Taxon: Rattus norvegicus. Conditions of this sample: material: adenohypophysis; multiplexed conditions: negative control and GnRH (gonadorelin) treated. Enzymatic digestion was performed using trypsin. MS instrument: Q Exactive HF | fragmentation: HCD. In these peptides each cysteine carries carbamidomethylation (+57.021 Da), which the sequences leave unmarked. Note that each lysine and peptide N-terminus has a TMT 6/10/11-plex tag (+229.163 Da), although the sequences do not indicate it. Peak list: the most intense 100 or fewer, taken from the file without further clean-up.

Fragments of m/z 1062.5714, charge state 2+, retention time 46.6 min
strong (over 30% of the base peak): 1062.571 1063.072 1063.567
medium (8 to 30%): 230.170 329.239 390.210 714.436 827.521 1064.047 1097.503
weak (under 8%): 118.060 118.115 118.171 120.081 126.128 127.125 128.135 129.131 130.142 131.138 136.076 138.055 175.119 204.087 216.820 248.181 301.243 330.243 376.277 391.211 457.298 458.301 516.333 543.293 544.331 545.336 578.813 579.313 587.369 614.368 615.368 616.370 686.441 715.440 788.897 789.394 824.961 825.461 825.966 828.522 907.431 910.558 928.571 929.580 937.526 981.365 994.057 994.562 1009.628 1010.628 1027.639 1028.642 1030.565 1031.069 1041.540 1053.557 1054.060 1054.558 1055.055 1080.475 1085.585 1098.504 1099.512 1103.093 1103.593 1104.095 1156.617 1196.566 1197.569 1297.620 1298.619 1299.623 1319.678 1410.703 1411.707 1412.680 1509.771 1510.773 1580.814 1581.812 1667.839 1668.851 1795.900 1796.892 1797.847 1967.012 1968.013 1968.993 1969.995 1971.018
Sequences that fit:
- VQSAVITVPAYFNDSQR, 99%
PTMs: only the fixed ones
Chemical formula: C92[13C]4H151N24[15N]O29
Monoisotopic mass: 2123.1214 Da
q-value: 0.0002
Taxon: Rattus norvegicus
Order not fixed by the main ion series: P9-D14, S15-Q16
Fragment annotation: 175.119 y1, 390.210 y3, 1097.503 y9, 1196.566 y10, 1297.620 y11, 1410.703 y12, 1509.771 y13, 1580.814 y14, 1667.839 y15, 1795.900 y16, 329.239 b1, 457.298 b2, 544.331 b3, 615.368 b4, 714.436 b5, 827.521 b6, 928.571 b7, 1027.639 b8, 1080.475 y9-NH3, 910.558 b7-H2O, 1009.628 b8-H2O, 301.243 a1, 516.333 a3, 587.369 a4, 686.441 a5, 1053.557 precursor-H2O++, 1054.060 precursor-NH3++, 1062.571 precursor++, 120.081 immonium F, 136.076 immonium Y, 230.170 intact tag, 126.128 reporter ion, 127.125 reporter ion, 128.135 reporter ion, 129.131 reporter ion, 130.142 reporter ion, 131.138 reporter ion, 330.243 b1 iso1, 391.211 y3 iso1, 458.301 b2 iso1, 545.336 b3 iso1, 616.370 b4 iso1, 715.440 b5 iso1, 828.522 b6 iso1, 929.580 b7 iso1, 1010.628 b8-H2O iso1, 1028.642 b8 iso1, 1054.558 precursor-NH3++ iso1, 1055.055 precursor-NH3++ iso2, 1063.072 precursor++ iso1, 1063.567 precursor++ iso2, 1098.504 y9 iso1, 1099.512 y9 iso2, 1197.569 y10 iso1, 1298.619 y11 iso1, 1299.623 y11 iso2, 1411.707 y12 iso1, 1510.773 y13 iso1, 1581.812 y14 iso1, 1668.851 y15 iso1, 1796.892 y16 iso1